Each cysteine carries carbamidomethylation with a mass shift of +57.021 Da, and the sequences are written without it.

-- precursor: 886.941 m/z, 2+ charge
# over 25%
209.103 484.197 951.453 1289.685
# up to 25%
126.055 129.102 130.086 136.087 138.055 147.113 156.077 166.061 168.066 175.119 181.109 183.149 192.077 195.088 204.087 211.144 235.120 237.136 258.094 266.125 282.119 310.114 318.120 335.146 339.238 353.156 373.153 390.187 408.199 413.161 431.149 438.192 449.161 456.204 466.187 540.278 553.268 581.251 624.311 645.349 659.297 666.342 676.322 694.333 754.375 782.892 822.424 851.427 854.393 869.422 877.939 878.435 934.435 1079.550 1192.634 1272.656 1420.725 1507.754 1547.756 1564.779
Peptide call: AHGSMPIKPTEAYQSR (prob. 99%)
Chemical formula: C76H121N23O24S
Calculated mass: 1771.8676 Da
Bond coverage: 12 of 15
Matched peaks:
  175.119 y1
  181.109 a2
  183.149 internal PI-CO
  195.088 internal HG
  209.103 b2
  211.144 internal PI
  266.125 b3
  282.119 internal HGS
  335.146 b4-H2O
  339.238 internal PIK
  353.156 b4
  373.153 internal GSMP
  413.161 internal HGSM
  456.204 a5
  466.187 b5-H2O
  484.197 b5
  540.278 y9(2+)
  553.268 y4
  581.251 b6
  624.311 y5
  645.349 y11(2+)
  666.342 a7
  676.322 b7-H2O
  694.333 b7
  754.375 y13(2+)
  782.892 y14(2+)
  822.424 b8
  851.427 y15(2+)
  854.393 y7
  877.939 parent-H2O(2+)
  878.435 parent-NH3(2+)
  934.435 y8-NH3
  951.453 y8
  1079.550 y9
  1192.634 y10
  1272.656 y11-NH3
  1289.685 y11
  1420.725 y12
  1507.754 y13
  1547.756 y14-NH3
  1564.779 y14

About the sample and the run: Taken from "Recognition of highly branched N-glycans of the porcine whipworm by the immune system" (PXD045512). Species of origin: Trichuris suis. The study characterises N-glycans of the porcine whipworm Trichuris suis and tests their recognition by lectins, C-reactive protein and infected pig sera using a natural glycan microarray. The deposited LC-MS/MS run is a proteomic identification of a selected SDS-PAGE gel band from worm material. The peptides come from proteins digested with trypsin. Instrument used: Q Exactive.